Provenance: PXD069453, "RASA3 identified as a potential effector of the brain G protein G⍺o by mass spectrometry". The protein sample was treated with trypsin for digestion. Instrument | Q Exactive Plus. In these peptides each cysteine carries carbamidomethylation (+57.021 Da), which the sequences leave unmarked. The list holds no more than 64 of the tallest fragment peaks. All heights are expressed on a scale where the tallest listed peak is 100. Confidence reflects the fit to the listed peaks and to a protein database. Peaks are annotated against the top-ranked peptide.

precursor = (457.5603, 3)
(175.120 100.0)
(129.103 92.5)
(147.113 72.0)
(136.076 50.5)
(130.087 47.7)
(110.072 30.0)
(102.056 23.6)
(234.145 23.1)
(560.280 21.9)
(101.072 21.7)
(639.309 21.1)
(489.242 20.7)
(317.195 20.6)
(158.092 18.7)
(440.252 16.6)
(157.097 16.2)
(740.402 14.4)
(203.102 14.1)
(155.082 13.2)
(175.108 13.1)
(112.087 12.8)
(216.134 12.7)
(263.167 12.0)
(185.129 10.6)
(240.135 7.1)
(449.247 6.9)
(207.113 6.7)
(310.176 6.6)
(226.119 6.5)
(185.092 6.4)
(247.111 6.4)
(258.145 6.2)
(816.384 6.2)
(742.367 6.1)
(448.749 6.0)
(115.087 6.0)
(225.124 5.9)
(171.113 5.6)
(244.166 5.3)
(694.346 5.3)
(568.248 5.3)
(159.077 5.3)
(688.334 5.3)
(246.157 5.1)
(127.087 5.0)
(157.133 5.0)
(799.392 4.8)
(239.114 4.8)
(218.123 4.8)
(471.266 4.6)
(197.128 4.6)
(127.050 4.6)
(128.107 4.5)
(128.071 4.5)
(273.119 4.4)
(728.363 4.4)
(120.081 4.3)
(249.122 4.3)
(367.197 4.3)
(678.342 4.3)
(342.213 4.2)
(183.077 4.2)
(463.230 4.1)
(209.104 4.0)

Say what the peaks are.
101.072  imm. Q
112.087  imm. R-NH3
158.092  y1-NH3+
175.108  a2+
175.120  y1+
185.092  b2-H2O+
203.102  b2+
246.157  y2+
317.195  y3+
489.242  y5+
560.280  y6+
688.334  y7+

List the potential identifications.
TTPGPGTAQAGDAAR [near certain, 99%]

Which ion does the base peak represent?
m/z 175.120 is y1+: the last residue (R), charge 1+.

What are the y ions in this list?
y1, y2, y3, y5, y6 and y7.